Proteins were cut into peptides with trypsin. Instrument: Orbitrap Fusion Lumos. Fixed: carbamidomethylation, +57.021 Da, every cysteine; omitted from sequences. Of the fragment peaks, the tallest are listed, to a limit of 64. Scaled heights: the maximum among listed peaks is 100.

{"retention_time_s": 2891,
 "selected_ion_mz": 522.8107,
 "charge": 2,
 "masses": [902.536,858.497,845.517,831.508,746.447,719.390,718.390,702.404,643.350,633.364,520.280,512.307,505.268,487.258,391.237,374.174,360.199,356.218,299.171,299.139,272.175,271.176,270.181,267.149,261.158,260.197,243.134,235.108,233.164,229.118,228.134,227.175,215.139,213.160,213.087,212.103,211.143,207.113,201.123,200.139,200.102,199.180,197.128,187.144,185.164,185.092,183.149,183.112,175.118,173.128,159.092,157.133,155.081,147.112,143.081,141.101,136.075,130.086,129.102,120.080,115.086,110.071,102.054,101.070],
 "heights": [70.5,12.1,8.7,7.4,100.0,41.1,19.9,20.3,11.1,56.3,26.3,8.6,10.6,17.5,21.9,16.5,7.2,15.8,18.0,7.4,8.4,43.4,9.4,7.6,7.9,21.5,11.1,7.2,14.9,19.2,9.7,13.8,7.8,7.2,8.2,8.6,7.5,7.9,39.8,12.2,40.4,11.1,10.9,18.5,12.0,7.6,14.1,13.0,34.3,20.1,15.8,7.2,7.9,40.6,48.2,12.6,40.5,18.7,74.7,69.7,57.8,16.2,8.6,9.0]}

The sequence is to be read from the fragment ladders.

Neutral mass 1043.607 Da (precursor m/z 522.8107, 2+).

The y series is read from the C-terminus and starts from water plus a proton (19.018):
y1 147.112: +128.094 = K
y2 260.197: +113.085 = L/I
y3 391.237: +131.040 = M
y4 520.280: +129.043 = E
y5 633.364: +113.084 = L/I
y6 746.447: +113.083 = L/I
y7 845.517: +99.070 = V
y8 902.536: +57.019 = G
The gap from the last y ion to the whole peptide (MH+) is 142.08, which corresponds to possibly A + A

b-ion series, N-terminus onward, starting at 1.007 (a proton):
b2 143.081: +142.074 = possibly A + A
b3 200.102: +57.021 = G
b4 299.171: +99.069 = V

Together the steps give <142.074>GVLLEMLK, with each open stretch written as its mass. Any L could be I.

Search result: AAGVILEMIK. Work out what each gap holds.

142.074 Da is AA, whose residues add up to 142.074.
Calculated mass 1043.605 Da; observed 1043.607 Da.

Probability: 99%
Interpreted peaks:
mz,ion
102.054,imm. E
115.086,a2
129.102,y1-18
130.086,y1-17
143.081,b2
147.112,y1
200.102,b3
228.134,AGV internal
260.197,y2
270.181,GVI internal
271.176,a4
299.171,b4
356.218,ILE internal
374.174,LEM internal
391.237,y3
487.258,ILEM internal
520.280,y4
633.364,y5
746.447,y6
845.517,y7
902.536,y8